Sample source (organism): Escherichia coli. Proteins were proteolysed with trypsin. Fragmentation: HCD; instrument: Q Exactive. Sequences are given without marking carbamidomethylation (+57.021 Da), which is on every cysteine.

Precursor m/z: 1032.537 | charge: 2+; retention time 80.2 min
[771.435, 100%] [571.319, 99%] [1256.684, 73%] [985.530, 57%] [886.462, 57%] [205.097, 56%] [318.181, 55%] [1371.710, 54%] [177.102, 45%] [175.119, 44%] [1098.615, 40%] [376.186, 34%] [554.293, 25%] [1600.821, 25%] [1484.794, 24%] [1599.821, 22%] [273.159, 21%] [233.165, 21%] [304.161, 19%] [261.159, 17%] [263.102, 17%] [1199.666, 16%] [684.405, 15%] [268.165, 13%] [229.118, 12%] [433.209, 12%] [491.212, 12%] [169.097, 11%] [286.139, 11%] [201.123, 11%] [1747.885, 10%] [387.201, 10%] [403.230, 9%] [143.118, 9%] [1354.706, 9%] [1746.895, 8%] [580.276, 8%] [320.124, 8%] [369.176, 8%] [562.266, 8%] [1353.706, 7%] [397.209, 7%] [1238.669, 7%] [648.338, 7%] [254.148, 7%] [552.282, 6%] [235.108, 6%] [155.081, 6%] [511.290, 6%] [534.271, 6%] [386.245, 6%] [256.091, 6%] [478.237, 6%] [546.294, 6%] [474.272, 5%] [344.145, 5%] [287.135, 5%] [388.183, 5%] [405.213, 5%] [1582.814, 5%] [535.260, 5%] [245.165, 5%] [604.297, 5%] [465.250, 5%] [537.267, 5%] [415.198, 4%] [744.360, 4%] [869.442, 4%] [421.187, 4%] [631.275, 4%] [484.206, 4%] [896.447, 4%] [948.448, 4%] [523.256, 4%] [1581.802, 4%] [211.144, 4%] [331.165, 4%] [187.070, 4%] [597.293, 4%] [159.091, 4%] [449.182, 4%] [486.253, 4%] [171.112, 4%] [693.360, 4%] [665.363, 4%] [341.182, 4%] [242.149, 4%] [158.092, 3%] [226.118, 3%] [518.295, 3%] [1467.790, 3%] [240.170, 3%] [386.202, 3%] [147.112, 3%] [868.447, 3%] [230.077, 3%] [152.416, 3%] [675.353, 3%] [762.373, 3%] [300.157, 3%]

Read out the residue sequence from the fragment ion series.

Precursor: m/z 1032.537; charge: 2+; neutral mass: 2063.059 Da.

y ions, from the C-terminus, starting at water plus a proton (19.018):
y1 175.119: +156.101 = R
y2 304.161: +129.042 = E
y3 403.230: +99.069 = V
y4 474.272: +71.042 = A
y5 571.319: +97.047 = P
y6 684.405: +113.086 = L/I
y7 771.435: +87.030 = S
y8 886.462: +115.027 = D
y9 985.530: +99.068 = V
y10 1098.615: +113.085 = L/I
y11 1199.666: +101.051 = T
y12 1256.684: +57.018 = G
y13 1371.710: +115.026 = D
y14 1484.794: +113.084 = L/I
y15 1599.821: +115.027 = D
y16 1746.895: +147.074 = F
Gap between the last y ion and the whole peptide (MH+): 317.17 = unidentified residues

Reading from the N-terminal end, the b series starts at a proton (1.007):
b2 205.097: +204.090 = a gap (could be F + G, in either order)
b3 318.181: +113.084 = L/I
b4 465.250: +147.069 = F
b5 580.276: +115.026 = D
b6 693.360: +113.084 = L/I

These singly charged ions give only part of the sequence: [204.090 Da]LFDLDGTLVDSLPAVER. I and L are not distinguished.

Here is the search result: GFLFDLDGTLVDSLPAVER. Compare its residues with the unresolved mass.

204.090 = GF (calculated 204.090)
Its calculated mass is 2063.058 Da, and the precursor gives 2063.059.

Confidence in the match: 99%
Peak identities: internal AV-CO (143.118) | y1-NH3 (158.092) | internal PA (169.097) | internal AV (171.112) | y1 (175.119) | a2 (177.102) | internal SL (201.123) | b2 (205.097) | internal LP (211.144) | internal DL (229.118) | internal FL-CO (233.165) | internal FD-CO (235.108) | internal FL (261.159) | internal FD (263.102) | internal PAV (268.165) | internal LDG (286.139) | y2-NH3 (287.135) | internal AVE (300.157) | y2 (304.161) | b3 (318.181) | internal DLD (344.145) | internal LFD (376.186) | y3-NH3 (386.202) | internal PAVE (397.209) | y3 (403.230) | b4 (465.250) | y4 (474.272) | internal FDLD (491.212) | internal FLFD (523.256) | a5 (552.282) | y5-NH3 (554.293) | b5-H2O (562.266) | y5 (571.319) | b5 (580.276) | a6 (665.363) | b6-H2O (675.353) | y6 (684.405) | b6 (693.360) | y7 (771.435) | y8-H2O (868.447) | y8-NH3 (869.442) | y8 (886.462) | b9-H2O (948.448) | y9 (985.530) | y10 (1098.615) | y11 (1199.666) | y12-H2O (1238.669) | y12 (1256.684) | y13-H2O (1353.706) | y13-H2O iso1 (1354.706) | y13 (1371.710) | y14 (1484.794) | y15-H2O (1581.802) | y15-H2O iso1 (1582.814) | y15 (1599.821) | y15 iso1 (1600.821) | y16 (1746.895) | y16 iso1 (1747.885)